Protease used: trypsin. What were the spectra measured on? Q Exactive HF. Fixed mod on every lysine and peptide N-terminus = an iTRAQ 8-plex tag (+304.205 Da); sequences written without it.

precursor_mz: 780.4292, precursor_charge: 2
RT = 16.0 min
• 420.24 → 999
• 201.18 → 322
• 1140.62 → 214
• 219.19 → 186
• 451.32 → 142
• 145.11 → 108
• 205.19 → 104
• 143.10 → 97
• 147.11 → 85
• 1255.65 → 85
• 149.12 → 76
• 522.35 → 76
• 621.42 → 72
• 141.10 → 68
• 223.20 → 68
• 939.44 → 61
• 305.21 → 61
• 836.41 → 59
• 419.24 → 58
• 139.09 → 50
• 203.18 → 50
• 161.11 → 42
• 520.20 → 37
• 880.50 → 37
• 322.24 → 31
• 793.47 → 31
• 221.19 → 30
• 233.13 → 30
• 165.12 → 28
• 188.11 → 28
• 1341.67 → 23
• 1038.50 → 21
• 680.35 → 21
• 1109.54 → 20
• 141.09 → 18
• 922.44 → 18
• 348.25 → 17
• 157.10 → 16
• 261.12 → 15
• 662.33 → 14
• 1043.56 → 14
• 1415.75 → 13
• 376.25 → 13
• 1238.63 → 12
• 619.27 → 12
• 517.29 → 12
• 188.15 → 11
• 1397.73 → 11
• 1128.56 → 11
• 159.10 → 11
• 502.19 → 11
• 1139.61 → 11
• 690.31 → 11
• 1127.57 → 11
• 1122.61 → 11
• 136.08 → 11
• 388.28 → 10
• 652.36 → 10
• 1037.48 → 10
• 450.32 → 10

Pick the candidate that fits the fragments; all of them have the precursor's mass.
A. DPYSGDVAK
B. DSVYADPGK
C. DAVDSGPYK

Chosen: A (DPYSGDVAK). Matched fragment ions of the b and y series: 13 for A, 4 for B and 4 for C.

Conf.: very strong, 99%
Matched peaks: 136.08 is imm Y, 233.13 is internal PY-CO, 261.12 is internal PY, 305.21 is whole tag, 420.24 is b1, 451.32 is y1, 517.29 is b2, 520.20 is internal PYSGD, 522.35 is y2, 619.27 is internal PYSGDV, 621.42 is y3, 652.36 is a3, 680.35 is b3, 793.47 is y5, 880.50 is y6, 939.44 is b6, 1038.50 is b7, 1043.56 is y7, 1109.54 is b8, 1122.61 is y8-H2O, 1140.62 is y8